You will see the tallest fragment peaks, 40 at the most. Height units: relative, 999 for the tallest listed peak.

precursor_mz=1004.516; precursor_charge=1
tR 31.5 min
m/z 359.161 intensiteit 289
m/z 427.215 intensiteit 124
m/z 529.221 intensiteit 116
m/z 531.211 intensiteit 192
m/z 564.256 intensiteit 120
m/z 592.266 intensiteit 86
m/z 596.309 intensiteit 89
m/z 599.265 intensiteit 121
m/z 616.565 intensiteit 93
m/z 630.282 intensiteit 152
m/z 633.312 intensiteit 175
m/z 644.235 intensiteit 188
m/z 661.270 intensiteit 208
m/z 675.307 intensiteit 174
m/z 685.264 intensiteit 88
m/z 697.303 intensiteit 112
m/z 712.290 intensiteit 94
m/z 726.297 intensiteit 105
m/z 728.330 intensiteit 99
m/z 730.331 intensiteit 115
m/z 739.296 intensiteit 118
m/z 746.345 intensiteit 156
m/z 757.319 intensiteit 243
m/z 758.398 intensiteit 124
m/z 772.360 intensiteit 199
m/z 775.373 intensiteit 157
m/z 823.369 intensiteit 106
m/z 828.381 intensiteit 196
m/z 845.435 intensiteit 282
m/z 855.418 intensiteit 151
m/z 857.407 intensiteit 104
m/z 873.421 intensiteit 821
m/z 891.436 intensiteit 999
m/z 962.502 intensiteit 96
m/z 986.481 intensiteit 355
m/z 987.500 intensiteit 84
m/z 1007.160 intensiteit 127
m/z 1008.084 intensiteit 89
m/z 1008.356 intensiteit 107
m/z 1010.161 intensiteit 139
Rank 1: SRDGMNIVL (probable, 90%)
Elemental formula: C41H73N13O14S; Share of listed intensity explained: 37%; Protein: Integrator complex subunit 3 (INTS3, Q68E01); Species: Homo sapiens; Precursor neutral mass: 1003.509 Da
Assigned peaks: 359.161 -> b3; 661.270 -> b6; 873.421 -> b8; 529.221 -> b5-H2O; 644.235 -> b6-NH3; 757.319 -> b7-NH3; 855.418 -> b8-H2O; 845.435 -> a8; 986.481 -> p-H2O; 987.500 -> p-NH3

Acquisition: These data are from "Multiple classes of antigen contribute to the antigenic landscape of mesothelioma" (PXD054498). Organism(s): Homo sapiens. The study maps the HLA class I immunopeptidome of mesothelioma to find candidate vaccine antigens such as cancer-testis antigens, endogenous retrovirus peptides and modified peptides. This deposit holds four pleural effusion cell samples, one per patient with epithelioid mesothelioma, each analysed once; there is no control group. Recorded for this sample: material: pleural effusion cells; clinical group: epithelioid malignant pleural mesothelioma; extract: HLA class I peptides (W6/32 immunoprecipitation). Note that the peptides were measured with no protease digestion. MS used: Bruker Daltonics timsTOF series.